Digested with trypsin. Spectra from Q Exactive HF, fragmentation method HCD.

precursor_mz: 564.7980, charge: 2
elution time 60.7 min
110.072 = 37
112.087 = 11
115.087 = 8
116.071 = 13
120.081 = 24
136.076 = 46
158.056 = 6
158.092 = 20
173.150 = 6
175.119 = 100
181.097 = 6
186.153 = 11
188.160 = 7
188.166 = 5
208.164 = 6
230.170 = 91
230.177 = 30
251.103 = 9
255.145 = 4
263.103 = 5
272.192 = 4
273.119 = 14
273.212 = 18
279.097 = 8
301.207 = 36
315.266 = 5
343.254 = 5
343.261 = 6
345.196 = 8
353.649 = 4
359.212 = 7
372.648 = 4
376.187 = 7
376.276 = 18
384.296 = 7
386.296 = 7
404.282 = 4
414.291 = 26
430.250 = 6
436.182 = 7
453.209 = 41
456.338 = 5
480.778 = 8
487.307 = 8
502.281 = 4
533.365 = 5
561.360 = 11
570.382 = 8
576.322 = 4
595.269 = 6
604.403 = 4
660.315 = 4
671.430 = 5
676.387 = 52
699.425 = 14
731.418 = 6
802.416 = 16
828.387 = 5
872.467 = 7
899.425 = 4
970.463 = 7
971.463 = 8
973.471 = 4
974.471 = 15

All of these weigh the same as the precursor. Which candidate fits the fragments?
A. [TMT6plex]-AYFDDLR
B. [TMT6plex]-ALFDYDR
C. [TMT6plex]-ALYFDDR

B ([TMT6plex]-ALFDYDR).

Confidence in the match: 98%
Fragment matches: immonium R-NH3 (112.087), immonium F (120.081), immonium Y (136.076), y1-NH3 (158.092), y1 (175.119), tag ion (230.170), int. DY-CO (251.103), int. FD (263.103), y2-NH3 (273.119), a1 (273.212), int. DY (279.097), b1 (301.207), int. LFD (376.187), a2 (386.296), b2 (414.291), y3-NH3 (436.182), y3 (453.209), a3 (533.365), b3 (561.360), b4 (676.387), y6 (828.387)